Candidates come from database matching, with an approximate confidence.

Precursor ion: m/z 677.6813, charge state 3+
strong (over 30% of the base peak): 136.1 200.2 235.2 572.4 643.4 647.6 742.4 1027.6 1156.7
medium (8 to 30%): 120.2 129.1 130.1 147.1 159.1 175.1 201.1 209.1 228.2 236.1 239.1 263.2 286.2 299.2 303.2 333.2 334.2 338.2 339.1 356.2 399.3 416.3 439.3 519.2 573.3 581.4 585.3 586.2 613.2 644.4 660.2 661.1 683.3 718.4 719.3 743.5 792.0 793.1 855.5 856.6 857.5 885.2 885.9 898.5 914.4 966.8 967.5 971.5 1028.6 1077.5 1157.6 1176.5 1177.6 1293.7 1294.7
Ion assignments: y1 at 175.1, y2 at 303.2, y3 at 416.3, y5 at 572.4, y6 at 643.4, y7 at 742.4, y8 at 855.5, y10 at 1027.6, y11 at 1156.7, y12 at 1293.7, y12^2 at 647.6, y14^2 at 718.4, y15^2 at 792.0, y16^2 at 856.6, y17^2 at 885.2, y18^2 at 966.8, b2 at 263.2, b11 at 1176.5, y2-NH3 at 286.2, y3-NH3 at 399.3, a2 at 235.2, imm Y at 136.1, y5 M+1 at 573.3, y6 M+1 at 644.4, y7 M+1 at 743.5, y10 M+1 at 1028.6, y11 M+1 at 1157.6, y12 M+1 at 1294.7
Ranking:
1. VYGEFAAHEGDIVAGVIQR | confident
Explained intensity: 62% | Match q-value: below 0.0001 | Protein: Transcription termination/antitermination protein NusA (nusA, I7G703) | Protein positions: 103-121 | Order not shown by the fragments: G10-D11, G15-V16

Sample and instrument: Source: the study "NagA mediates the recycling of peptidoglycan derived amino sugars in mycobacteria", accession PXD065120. Sample origin: Mycolicibacterium smegmatis. Experimental condition: material: whole cells; medium: Middlebrook 7H9; time: mid-exponential phase (OD600 0.8); genotype: wild type. The proteins had been digested by trypsin. Measurements were performed with Orbitrap Fusion as the instrument. The fragment scans are low resolution (about ±0.5 m/z).